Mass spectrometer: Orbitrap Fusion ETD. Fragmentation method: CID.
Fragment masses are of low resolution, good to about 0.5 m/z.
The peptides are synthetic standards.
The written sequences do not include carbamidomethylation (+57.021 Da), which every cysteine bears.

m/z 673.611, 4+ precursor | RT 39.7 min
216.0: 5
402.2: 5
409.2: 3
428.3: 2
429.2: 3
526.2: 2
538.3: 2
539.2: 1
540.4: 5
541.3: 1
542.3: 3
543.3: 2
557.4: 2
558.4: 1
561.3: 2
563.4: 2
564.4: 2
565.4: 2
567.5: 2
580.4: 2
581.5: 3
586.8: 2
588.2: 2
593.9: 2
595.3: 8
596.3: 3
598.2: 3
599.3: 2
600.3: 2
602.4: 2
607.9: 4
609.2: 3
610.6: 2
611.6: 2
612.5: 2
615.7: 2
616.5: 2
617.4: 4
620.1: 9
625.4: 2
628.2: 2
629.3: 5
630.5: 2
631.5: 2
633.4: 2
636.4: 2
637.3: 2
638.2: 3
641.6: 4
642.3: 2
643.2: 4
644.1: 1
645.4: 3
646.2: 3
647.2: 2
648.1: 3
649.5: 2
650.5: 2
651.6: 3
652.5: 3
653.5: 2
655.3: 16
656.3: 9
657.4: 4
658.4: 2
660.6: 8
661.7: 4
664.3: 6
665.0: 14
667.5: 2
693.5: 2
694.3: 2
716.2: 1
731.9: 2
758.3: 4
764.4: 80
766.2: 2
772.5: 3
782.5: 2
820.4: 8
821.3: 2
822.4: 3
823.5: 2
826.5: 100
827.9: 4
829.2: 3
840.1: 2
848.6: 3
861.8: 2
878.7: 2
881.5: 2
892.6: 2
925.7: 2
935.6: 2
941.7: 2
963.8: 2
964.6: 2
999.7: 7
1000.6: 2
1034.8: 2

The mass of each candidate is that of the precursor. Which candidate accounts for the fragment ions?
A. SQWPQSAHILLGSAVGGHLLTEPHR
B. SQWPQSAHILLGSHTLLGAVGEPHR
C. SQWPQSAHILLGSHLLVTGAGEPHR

It is B, SQWPQSAHILLGSHTLLGAVGEPHR. The b and y ion matches total 19 for A, 23 for B and 17 for C.

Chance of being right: 0.99
Peak annotations: {"b2": 216.0, "b3": 402.2, "y3": 409.2, "y5": 595.3, "y5 iso1": 596.3, "y22+++": 764.4, "y23+++": 826.5}